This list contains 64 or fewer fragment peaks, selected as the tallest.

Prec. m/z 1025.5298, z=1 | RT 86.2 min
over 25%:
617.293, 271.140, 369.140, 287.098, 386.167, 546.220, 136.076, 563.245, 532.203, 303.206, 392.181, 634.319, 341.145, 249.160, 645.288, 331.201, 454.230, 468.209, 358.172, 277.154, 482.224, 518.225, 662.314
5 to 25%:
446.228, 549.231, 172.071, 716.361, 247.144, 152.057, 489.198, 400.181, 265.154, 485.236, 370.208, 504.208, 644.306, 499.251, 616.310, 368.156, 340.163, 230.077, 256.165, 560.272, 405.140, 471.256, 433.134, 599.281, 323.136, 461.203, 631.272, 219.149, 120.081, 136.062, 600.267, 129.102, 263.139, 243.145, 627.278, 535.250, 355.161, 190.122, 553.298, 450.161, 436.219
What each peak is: F immonium 120.08 | Y immonium 136.08 | y2-18 247.14 | a2 249.16 | GVV internal 256.17 | y2 265.15 | NGV internal 271.14 | b2 277.15 | DNG internal 287.10 | NGVV internal 370.21 | DNGV internal 386.17 | b3 392.18 | LDNG internal 400.18 | b4-17 489.20 | a5 535.25 | b5-17 546.22 | b5 563.25 | a6 634.32 | b6-18 644.31 | b6-17 645.29 | b6 662.31
Top candidate: YLDNGVVFV
Probability: 99%
Modifications: none
Monoisotopic mass: 1024.5229 Da
Mass error: -0.4 ppm
Cleavages seen: 5 of 8
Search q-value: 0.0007
Organism: Homo sapiens
Precursor neutral mass: 1024.523 Da
Stretches of unproven order: Y1-L2, N4-G5, F8-V9

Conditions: This sample is of Homo sapiens origin. Experimental condition: extract: HLA-I bound peptides (immunoprecipitation). Prep note: protease digestion skipped. Acquired on Orbitrap Fusion Lumos with HCD.